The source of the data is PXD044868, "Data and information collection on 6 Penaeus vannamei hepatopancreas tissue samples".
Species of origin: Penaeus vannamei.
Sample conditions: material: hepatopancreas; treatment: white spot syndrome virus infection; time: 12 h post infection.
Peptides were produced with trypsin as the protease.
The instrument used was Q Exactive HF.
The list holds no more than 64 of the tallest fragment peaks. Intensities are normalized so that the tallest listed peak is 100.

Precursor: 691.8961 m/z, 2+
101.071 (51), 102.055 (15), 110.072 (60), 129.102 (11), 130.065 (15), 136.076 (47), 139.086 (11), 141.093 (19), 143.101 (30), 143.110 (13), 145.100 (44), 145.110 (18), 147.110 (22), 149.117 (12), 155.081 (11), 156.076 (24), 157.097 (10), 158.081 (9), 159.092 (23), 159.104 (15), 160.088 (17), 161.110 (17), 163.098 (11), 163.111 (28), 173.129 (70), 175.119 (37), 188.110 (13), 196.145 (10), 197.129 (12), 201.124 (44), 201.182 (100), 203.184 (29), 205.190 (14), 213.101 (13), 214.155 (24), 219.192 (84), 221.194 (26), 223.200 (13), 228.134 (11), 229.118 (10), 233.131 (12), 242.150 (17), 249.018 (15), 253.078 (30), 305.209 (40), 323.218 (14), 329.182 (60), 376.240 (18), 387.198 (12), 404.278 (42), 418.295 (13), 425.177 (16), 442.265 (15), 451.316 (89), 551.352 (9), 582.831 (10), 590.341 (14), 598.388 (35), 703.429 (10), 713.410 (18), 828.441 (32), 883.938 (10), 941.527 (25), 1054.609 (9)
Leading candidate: TVQLLDDFK(itraq8) (confident, 99%)
Modified residues: an iTRAQ 8-plex tag on K9 | Molecular formula: C56[13C]7H103N14[15N]O19 | Precursor mass error: +1.2 ppm | Backbone bonds with an ion: 7 of 8 | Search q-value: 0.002 | Protein's organism: Penaeus vannamei | Observed mass: 1381.778 Da
What each peak is:
101.071 51 immonium Q
102.055 15 none
110.072 60 none
129.102 11 none
130.065 15 none
136.076 47 none
139.086 11 none
141.093 19 none
143.101 30 none
143.110 13 none
145.100 44 none
145.110 18 none
147.110 22 none
149.117 12 none
155.081 11 none
156.076 24 none
157.097 10 none
158.081 9 none
159.092 23 none
159.104 15 none
160.088 17 none
161.110 17 none
163.098 11 none
163.111 28 none
173.129 70 a2
175.119 37 none
188.110 13 none
196.145 10 none
197.129 12 none
201.124 44 b2
201.182 100 none
203.184 29 none
205.190 14 none
213.101 13 none
214.155 24 none
219.192 84 none
221.194 26 none
223.200 13 none
228.134 11 none
229.118 10 none
233.131 12 none
242.150 17 none
249.018 15 none
253.078 30 none
305.209 40 none
323.218 14 none
329.182 60 b3
376.240 18 none
387.198 12 none
404.278 42 none
418.295 13 none
425.177 16 none
442.265 15 b4
451.316 89 y1
551.352 9 none
582.831 10 y7-H2O 2+
590.341 14 none
598.388 35 y2
703.429 10 none
713.410 18 y3
828.441 32 y4
883.938 10 none
941.527 25 y5
1054.609 9 y6